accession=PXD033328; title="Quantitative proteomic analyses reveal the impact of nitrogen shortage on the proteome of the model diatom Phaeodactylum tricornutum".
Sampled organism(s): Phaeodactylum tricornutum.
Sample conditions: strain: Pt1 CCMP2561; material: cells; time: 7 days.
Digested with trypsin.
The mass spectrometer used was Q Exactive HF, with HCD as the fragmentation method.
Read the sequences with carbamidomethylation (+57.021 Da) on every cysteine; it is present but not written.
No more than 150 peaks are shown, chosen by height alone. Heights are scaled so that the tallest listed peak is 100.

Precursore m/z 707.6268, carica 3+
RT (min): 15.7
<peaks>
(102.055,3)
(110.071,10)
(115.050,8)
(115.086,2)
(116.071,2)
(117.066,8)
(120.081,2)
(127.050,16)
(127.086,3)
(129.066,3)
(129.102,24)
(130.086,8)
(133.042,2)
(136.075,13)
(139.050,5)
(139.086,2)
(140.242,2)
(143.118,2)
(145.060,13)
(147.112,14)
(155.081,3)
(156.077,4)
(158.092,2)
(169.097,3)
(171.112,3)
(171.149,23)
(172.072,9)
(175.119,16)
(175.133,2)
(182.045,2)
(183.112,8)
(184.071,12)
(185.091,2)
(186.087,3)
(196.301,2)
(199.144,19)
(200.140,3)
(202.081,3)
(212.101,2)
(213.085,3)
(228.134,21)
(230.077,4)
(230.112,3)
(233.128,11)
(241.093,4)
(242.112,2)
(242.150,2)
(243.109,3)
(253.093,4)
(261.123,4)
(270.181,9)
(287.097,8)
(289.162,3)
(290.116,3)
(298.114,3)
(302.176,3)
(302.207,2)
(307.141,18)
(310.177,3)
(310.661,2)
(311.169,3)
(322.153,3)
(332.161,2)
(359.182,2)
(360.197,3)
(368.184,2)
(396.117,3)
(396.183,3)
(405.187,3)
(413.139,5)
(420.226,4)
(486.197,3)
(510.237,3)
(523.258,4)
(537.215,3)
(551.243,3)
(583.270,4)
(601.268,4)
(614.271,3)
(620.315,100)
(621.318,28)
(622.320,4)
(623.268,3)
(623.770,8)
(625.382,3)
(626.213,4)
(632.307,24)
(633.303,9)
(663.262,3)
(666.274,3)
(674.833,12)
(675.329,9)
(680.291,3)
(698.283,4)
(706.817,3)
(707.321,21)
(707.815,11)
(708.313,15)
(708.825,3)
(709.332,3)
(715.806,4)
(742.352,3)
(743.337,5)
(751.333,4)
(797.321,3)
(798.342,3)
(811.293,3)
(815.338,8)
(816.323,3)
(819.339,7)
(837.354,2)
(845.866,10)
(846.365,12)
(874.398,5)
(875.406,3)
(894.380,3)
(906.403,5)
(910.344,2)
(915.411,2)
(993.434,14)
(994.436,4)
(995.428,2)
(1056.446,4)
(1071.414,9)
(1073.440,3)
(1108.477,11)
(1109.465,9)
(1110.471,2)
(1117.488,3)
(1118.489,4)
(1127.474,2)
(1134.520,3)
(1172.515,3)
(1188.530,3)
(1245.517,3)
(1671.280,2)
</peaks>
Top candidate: GSGGGDPYANHN(+0.98)SGGGDPYANR
Confidence: secure
Chemical formula: C86H121N29O35
Calculated monoisotopic mass: 2119.8580 Da
Observed mass: 2119.859 Da
Order taken from the database: G1-S2, G4-D6, P7-Y8, G14-D17
Matched peaks:
m/z 110.071: immonium H
m/z 117.066: a(2)
m/z 127.050: b(2)-H2O
m/z 136.075: immonium Y
m/z 145.060: b(2)
m/z 158.092: y(1)-NH3
m/z 172.072: int GGG
m/z 175.119: y(1)
m/z 184.071: b(3)-H2O
m/z 202.081: b(3)
m/z 230.077: int GGD
m/z 241.093: b(4)-H2O
m/z 287.097: int GGGD
m/z 289.162: y(2)
m/z 298.114: b(5)-H2O
m/z 310.661: y(5)++
m/z 332.161: int PYA
m/z 360.197: y(3)
m/z 413.139: b(6)-H2O
m/z 523.258: y(4)
m/z 614.271: y(12)-H2O++
m/z 620.315: y(5)
m/z 621.318: y(5) M+1
m/z 622.320: y(5) M+2
m/z 623.268: y(12)++
m/z 680.291: y(13)++
m/z 715.806: y(14)++
m/z 837.354: y(16)-NH3++
m/z 845.866: y(16)++
m/z 846.365: y(16)++ M+1
m/z 894.380: y(17)-H2O++
m/z 906.403: y(9)
m/z 993.434: y(10)
m/z 994.436: y(10) M+1
m/z 1108.477: y(11)
m/z 1245.517: y(12)